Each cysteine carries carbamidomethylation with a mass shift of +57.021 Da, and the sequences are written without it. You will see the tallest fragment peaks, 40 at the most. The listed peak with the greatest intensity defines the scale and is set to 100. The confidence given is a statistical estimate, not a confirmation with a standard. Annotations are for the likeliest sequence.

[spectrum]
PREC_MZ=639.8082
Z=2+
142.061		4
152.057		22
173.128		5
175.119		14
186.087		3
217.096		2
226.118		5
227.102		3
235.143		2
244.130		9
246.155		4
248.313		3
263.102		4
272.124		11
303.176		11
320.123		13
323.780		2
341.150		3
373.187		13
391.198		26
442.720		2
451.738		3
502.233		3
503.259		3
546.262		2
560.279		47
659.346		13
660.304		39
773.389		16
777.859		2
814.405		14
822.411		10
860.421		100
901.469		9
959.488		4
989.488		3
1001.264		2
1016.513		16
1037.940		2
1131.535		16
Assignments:
  175.119 y1
  226.118 internal GVS-H2O
  244.130 internal GVS
  263.102 b2
  272.124 internal N[+0.9840]GV
  303.176 y2
  320.123 b3
  546.262 y4
  660.304 y5
  773.389 y6
  860.421 y7
  959.488 y8
  1016.513 y9
  1131.535 y10
Best candidate: FN[+0.9840]GVSINNEQR [high]
Molecular formula: C53H83N17O20 | Error: +1.4 ppm | Bonds covered: 9 of 10 | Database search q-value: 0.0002 | Species: Caenorhabditis elegans | Residues the ladder does not order: N8-E9

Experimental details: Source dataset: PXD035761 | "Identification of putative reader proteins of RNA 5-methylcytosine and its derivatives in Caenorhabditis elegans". Material from Caenorhabditis elegans was analysed. The protease here was trypsin. Instrument: Q Exactive. The software merged each recognised isotope cluster into one peak at charge 1.